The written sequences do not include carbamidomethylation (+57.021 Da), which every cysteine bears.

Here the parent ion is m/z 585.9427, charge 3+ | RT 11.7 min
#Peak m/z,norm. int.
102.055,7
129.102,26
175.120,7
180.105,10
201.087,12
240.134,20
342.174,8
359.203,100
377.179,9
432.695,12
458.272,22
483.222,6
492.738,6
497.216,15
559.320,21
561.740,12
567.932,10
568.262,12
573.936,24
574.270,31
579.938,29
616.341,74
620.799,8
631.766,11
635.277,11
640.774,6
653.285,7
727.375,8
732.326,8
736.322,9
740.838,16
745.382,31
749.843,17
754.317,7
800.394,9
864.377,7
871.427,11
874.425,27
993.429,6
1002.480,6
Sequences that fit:
* EKEEHTQEEGTVPSR - confident, 99%
Modifications: none
Monoisotopic mass: 1754.8071 Da
Error: -0.5 ppm
Intensity explained: 74%
Bonds covered: 11 of 14
Annotation: 359.203 (y3) | 616.341 (y6) | 745.382 (y7) | 579.938 (prec-H2O(3+)) | 874.425 (y8) | 458.272 (y4) | 559.320 (y5) | 240.134 (b2-H2O) | 749.843 (y13(2+)) | 740.838 (y13-H2O(2+)) | 497.216 (b8-H2O(2+)) | 432.695 (b7-H2O(2+)) | 561.740 (b9-H2O(2+)) | 635.277 (b5-H2O) | 180.105 (y3(2+)) | 736.322 (b6-H2O) | 342.174 (y3-NH3) | 620.799 (y11(2+)) | 727.375 (y7-H2O) | 102.055 (a1) | 175.120 (y1) | 864.377 (b7-H2O) | 653.285 (b5) | 492.738 (y9-H2O(2+)) | 1002.480 (y9) | 640.774 (b11-H2O(2+)) | 993.429 (b8-H2O)

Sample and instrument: Sample conditions: run type: standard. Frag. method: HCD. The sample consists of synthetic peptides.